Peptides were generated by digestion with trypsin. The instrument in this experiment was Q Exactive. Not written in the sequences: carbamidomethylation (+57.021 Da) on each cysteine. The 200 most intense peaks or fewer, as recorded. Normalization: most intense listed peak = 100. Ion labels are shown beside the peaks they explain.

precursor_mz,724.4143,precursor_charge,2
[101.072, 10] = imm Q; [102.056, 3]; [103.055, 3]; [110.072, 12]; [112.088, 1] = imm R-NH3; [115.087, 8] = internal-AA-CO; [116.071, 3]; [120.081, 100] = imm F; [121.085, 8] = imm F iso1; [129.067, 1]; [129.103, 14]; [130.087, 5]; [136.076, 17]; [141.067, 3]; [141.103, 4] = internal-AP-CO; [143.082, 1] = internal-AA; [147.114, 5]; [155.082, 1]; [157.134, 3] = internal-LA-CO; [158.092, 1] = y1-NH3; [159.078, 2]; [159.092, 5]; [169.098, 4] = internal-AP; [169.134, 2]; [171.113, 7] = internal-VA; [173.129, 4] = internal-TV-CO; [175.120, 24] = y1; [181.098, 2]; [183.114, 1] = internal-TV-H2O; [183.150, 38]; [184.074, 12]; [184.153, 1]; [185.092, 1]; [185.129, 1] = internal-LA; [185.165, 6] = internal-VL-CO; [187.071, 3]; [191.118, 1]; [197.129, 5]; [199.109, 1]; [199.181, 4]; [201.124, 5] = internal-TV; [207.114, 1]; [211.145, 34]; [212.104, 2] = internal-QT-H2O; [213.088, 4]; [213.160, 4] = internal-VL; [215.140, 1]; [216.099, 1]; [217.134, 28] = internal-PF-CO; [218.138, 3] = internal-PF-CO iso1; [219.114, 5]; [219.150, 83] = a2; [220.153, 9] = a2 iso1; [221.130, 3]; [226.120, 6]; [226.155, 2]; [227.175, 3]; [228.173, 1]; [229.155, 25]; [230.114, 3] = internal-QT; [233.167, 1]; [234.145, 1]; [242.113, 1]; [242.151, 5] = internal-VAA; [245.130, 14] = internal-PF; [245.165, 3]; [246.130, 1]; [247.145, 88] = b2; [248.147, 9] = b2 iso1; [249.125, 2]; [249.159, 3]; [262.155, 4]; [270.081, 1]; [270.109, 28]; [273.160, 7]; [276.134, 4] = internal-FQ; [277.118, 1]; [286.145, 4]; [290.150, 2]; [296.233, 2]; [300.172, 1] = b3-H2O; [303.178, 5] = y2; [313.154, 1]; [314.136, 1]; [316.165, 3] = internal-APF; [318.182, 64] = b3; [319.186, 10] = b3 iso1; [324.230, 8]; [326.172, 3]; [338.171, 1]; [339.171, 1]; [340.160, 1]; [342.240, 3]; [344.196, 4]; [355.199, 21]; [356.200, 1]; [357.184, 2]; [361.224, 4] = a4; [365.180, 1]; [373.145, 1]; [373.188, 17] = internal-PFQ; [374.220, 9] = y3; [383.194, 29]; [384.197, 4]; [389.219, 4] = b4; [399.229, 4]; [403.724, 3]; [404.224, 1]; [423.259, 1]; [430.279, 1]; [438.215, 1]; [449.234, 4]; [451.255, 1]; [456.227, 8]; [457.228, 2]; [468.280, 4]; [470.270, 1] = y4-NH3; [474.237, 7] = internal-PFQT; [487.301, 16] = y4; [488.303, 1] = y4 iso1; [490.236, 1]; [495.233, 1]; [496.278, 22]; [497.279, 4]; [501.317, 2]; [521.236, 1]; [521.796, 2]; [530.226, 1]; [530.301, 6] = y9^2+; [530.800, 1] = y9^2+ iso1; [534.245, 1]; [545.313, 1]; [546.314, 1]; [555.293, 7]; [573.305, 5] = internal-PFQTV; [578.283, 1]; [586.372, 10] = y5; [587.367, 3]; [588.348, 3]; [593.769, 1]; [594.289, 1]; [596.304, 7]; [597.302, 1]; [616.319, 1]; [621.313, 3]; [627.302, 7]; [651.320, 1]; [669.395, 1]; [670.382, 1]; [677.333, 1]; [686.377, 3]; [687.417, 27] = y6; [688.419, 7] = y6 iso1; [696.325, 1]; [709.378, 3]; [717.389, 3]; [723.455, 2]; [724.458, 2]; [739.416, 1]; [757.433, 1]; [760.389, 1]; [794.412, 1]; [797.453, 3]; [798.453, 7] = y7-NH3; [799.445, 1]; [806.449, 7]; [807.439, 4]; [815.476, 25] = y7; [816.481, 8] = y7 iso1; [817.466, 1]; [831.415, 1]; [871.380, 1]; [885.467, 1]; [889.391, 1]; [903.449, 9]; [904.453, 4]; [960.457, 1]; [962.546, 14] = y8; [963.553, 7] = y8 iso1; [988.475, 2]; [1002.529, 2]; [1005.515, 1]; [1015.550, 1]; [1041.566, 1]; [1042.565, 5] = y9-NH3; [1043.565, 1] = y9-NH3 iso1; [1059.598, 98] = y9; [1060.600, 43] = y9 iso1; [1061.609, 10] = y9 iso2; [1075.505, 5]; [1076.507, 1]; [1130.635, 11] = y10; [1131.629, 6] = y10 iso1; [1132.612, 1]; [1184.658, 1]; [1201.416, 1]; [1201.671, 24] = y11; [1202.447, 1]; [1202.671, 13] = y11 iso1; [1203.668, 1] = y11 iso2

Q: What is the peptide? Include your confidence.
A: FVAAPFQTVLAQR
Reliability: probable
Runners-up: none close